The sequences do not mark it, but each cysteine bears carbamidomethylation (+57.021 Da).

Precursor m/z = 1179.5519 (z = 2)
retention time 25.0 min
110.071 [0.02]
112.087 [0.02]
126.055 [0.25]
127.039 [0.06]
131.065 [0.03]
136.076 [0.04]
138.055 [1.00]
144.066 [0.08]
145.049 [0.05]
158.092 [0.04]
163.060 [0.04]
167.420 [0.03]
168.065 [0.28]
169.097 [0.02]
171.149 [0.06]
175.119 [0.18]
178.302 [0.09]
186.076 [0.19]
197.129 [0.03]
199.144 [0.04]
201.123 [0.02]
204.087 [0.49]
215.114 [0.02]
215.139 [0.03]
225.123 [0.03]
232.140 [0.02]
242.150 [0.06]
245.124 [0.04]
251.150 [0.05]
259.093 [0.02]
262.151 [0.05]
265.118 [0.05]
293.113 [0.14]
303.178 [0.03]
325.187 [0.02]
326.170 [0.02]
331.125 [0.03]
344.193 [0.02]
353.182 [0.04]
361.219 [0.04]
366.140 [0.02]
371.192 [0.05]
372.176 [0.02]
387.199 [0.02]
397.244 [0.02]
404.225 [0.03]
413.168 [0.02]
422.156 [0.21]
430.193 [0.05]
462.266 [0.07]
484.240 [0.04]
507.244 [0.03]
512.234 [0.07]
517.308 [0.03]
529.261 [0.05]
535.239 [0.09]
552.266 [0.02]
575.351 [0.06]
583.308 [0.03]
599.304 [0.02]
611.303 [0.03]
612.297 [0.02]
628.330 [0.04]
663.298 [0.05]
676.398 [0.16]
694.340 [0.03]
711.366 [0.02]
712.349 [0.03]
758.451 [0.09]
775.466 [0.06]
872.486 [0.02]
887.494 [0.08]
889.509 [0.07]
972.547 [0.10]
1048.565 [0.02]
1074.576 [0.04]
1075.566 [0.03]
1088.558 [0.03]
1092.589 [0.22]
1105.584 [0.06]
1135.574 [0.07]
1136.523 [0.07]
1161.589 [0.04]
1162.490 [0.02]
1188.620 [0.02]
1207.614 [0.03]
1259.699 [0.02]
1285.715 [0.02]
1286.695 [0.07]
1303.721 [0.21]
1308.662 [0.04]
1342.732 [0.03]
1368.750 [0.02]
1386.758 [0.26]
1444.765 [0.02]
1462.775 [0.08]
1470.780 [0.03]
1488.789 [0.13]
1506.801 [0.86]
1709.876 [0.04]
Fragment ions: y1 (175.119), y2 (262.151), y3 (361.219), y4 (462.266), y5 (575.351), y6 (676.398), y7 (775.466), y8 (889.509), y10 (1105.584), b2 (199.144), b5 (529.261), b6 (628.330), y1-17 (158.092), y2-17 (245.124), y3-17 (344.193), y8-17 (872.486), y10-17 (1088.558), b5-17 (512.234), b6-17 (611.303), b7-18 (711.366), b7-17 (712.349), a2 (171.149), HexNAc fragment (138.055), HexNAc fragment (144.066), HexNAc-2H2O (168.065), HexNAc-H2O (186.076), HexNAc (204.087), HexHexNAc (366.140), Y0 (1303.721), Y1 (1506.801), Y2 (1709.876), int(TL-18) (197.129), int(VT) (201.123), int(TL) (215.139), int(TDN) (331.125), int(VTDN) (430.193), immonium R-17 (112.087)
Candidate: VVTDN(HexNAc2Hex4)VTLTVSR
Confidence: 90%
Theoretical neutral mass: 2357.0844 Da
Precursor error: +2.1 ppm
Share of listed intensity explained: 57%
Source protein: Basement membrane-specific heparan sulfate proteoglycan core protein (O3P69_003490, A0AAW0UMJ9)
Species: Scylla paramamosain
Residues whose order the peaks leave open: T3-D4

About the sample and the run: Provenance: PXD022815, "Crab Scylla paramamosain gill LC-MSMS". The origin of the sample is Scylla paramamosain. Peptides were produced with trypsin as the protease. Spectra were acquired by HCD fragmentation; the instrument was Orbitrap Fusion Lumos.